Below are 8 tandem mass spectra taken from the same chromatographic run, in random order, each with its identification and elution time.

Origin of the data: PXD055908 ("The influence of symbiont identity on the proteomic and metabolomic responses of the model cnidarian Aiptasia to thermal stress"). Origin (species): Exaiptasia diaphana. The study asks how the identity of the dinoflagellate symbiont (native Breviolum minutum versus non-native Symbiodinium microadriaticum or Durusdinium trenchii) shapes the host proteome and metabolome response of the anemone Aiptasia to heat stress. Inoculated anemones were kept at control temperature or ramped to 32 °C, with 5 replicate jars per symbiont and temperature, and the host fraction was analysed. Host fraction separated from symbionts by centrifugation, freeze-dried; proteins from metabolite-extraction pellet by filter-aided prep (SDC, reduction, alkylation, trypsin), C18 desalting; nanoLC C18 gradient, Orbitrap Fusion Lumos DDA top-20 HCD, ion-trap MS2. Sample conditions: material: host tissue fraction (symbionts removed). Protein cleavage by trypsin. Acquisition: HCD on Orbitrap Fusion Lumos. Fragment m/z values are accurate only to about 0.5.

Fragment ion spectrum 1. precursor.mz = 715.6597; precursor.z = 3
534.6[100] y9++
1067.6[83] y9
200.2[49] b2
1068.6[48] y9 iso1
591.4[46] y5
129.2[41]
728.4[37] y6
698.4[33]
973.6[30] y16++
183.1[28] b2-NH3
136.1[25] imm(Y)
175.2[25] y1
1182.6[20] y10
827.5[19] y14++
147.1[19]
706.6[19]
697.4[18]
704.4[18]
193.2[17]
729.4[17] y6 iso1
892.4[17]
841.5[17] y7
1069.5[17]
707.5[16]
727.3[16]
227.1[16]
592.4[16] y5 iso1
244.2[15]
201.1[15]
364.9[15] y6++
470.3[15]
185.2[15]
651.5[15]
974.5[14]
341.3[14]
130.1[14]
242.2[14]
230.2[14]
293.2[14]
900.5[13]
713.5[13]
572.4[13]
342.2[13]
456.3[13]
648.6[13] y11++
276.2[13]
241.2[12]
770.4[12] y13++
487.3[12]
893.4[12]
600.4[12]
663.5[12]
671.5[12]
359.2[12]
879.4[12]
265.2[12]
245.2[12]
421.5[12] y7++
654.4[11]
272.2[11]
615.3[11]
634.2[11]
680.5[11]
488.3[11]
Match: AQYENDELDPELHGAC(+57.02)KR
Confidence in the match: 99%
Recorded at 26.2 min

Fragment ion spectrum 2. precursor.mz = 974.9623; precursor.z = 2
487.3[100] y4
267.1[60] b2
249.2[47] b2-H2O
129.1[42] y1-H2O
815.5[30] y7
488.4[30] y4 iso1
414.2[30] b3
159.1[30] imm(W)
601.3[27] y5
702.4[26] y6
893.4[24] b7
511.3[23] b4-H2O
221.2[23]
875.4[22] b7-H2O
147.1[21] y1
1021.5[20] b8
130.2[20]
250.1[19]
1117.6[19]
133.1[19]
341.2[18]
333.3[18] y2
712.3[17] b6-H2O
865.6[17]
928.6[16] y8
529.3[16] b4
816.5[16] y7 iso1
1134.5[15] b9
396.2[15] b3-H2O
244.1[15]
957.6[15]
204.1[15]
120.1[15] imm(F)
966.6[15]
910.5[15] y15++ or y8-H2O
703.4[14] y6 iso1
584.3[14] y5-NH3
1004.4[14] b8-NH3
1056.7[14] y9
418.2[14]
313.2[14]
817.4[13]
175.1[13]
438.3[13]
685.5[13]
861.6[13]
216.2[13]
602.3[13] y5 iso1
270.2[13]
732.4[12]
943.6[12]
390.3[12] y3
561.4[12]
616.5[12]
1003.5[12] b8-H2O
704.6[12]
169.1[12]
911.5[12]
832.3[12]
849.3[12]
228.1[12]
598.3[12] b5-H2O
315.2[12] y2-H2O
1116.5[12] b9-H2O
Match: EHFDSNYQILTNPGWK
Confidence in the match: 99%
Recorded at 51.1 min

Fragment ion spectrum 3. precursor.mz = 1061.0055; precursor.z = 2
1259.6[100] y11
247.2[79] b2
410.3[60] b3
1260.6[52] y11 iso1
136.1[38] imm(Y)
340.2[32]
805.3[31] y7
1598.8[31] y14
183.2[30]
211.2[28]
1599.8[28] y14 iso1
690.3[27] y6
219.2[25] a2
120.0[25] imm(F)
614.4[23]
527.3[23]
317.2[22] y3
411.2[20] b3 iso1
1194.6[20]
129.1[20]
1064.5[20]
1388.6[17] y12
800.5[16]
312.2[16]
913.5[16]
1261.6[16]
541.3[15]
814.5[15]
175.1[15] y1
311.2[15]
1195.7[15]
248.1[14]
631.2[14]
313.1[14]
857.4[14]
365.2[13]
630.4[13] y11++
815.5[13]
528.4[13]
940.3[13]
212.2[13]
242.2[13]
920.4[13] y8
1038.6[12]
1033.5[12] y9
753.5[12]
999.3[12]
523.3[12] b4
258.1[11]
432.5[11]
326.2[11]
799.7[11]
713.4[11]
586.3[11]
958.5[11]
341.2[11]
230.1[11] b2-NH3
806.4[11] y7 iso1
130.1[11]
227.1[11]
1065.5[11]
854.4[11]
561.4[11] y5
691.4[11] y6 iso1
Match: VFYLPIEPELDDEEDAAR
Confidence in the match: 99%
Recorded at 67.9 min

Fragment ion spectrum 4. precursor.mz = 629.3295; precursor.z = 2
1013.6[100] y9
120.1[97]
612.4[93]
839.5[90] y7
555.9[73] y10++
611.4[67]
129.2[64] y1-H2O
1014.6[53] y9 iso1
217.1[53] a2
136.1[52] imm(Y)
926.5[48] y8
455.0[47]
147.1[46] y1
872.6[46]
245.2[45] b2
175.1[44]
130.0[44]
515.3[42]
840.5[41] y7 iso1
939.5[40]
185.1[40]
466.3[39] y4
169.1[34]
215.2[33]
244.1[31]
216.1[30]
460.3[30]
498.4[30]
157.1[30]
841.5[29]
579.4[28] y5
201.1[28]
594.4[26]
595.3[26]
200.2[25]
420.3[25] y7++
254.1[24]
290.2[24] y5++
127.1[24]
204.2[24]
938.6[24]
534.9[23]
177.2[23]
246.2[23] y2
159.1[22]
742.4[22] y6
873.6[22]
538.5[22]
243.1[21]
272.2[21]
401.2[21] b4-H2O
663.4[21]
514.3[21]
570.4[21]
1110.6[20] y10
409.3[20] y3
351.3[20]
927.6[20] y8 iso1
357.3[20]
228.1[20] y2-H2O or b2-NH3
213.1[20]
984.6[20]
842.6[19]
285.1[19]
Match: FPSSPYIGYVK
Confidence in the match: 99%
Recorded at 47.4 min

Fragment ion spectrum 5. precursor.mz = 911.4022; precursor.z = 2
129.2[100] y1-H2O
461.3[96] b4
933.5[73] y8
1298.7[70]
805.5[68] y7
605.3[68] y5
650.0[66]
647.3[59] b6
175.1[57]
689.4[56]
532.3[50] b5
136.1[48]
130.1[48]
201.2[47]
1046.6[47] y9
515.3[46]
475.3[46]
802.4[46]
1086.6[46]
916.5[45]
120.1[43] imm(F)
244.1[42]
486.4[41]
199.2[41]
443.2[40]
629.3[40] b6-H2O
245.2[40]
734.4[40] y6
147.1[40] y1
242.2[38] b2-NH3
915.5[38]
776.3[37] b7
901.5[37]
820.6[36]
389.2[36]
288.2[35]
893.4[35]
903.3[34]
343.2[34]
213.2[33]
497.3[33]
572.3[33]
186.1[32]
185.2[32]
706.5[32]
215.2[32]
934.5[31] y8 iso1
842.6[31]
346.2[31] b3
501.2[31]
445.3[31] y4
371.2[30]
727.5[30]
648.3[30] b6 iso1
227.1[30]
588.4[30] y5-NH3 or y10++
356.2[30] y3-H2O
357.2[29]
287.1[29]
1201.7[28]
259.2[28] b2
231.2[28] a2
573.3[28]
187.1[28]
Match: (-17.03)-QFSDADEIQAEC(+57.02)AQVK
Confidence in the match: 99%
Recorded at 55.1 min

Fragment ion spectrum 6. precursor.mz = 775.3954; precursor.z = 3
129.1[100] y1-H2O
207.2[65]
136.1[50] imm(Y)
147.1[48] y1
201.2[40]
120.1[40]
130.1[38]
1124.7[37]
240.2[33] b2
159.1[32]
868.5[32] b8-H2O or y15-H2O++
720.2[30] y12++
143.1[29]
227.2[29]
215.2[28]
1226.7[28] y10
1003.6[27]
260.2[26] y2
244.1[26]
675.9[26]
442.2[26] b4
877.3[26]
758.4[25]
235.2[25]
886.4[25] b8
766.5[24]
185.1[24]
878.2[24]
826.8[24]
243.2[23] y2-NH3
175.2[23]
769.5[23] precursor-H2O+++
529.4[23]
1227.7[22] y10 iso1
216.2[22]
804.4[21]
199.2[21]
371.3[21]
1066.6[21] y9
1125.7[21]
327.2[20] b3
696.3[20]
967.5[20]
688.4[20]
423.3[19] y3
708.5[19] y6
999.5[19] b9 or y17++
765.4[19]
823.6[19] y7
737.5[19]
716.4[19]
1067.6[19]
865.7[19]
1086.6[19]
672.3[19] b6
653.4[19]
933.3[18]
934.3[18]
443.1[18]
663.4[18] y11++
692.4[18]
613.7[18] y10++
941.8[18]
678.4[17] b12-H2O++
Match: (-17.03)-QKSDETTLLVC(+57.02)DKDTLAYLK
Confidence in the match: 99%
Recorded at 56.2 min

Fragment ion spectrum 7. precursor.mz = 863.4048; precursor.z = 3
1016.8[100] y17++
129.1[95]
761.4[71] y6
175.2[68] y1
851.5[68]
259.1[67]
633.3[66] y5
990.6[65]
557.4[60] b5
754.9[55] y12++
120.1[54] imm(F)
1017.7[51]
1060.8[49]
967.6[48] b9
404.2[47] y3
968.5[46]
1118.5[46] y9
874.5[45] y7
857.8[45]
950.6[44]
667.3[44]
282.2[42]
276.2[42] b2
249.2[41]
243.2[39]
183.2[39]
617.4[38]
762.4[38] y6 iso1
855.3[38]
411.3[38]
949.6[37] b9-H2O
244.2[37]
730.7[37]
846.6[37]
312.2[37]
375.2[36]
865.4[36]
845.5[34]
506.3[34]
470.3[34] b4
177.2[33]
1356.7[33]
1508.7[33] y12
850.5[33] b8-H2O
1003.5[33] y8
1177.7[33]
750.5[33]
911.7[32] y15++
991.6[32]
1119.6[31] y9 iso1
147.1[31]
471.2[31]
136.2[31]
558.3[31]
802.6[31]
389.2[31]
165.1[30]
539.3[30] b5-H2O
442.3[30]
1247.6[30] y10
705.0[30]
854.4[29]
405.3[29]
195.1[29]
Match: FQGHSPITVITC(+57.02)EDELKNDNDR
Confidence in the match: 99%
Recorded at 39.7 min

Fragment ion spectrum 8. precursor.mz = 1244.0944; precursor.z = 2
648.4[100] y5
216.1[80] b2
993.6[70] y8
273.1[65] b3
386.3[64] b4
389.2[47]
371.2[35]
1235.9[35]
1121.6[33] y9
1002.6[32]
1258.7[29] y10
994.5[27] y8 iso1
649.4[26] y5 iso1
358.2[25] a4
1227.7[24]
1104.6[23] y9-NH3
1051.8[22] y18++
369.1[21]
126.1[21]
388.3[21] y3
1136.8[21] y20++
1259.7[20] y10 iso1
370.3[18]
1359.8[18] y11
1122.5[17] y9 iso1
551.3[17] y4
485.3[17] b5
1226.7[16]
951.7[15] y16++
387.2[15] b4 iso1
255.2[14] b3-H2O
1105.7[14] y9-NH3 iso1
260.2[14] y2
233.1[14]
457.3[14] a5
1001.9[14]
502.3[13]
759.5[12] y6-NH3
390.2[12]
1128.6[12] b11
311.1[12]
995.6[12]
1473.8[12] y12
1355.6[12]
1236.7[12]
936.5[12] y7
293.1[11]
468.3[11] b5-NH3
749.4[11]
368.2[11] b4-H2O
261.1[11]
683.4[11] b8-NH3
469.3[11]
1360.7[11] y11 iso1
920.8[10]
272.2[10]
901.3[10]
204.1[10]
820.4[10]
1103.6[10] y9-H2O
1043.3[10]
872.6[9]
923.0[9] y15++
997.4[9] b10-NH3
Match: NTGLVTGGQWNTHQGC(+57.02)QPYQIK
Confidence in the match: 99%
Recorded at 40.1 min